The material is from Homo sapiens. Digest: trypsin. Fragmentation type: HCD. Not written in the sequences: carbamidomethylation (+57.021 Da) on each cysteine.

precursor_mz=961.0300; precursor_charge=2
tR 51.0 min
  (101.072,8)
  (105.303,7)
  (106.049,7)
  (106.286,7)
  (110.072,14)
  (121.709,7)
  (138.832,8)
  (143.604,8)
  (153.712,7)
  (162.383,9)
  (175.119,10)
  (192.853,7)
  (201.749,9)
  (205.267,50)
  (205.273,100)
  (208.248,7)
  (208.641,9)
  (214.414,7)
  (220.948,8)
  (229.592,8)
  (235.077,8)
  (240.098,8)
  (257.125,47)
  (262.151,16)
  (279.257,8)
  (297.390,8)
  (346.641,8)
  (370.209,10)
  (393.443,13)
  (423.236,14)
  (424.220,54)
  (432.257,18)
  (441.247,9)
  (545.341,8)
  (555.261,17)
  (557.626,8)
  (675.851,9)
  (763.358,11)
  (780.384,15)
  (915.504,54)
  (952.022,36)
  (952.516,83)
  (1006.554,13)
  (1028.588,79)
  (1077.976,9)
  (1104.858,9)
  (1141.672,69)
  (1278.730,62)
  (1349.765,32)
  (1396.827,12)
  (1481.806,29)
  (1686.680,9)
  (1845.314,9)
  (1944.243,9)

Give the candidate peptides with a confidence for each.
{"QQIAMAHLINQQIAVSR": 0.99}

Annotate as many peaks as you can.
- 101.072: a1
- 110.072: Imm-H
- 175.119: y1
- 240.098: b2-NH3
- 257.125: b2
- 262.151: y2
- 370.209: b3
- 423.236: b4-H2O
- 424.220: b4-NH3
- 432.257: y4
- 441.247: b4
- 545.341: y5
- 555.261: b5-NH3
- 763.358: b7-NH3
- 780.384: b7
- 915.504: y8
- 952.022: parent-H2O++
- 952.516: parent-NH3++
- 1006.554: b9
- 1028.588: y9
- 1141.672: y10
- 1278.730: y11
- 1349.765: y12

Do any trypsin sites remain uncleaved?
No.

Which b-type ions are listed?
b2, b3, b4, b7 and b9.

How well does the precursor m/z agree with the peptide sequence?
Calculated m/z 961.0255 implies an error of +4.7 ppm.

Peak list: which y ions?
y1, y2, y4, y5, y8, y9, y10, y11 and y12.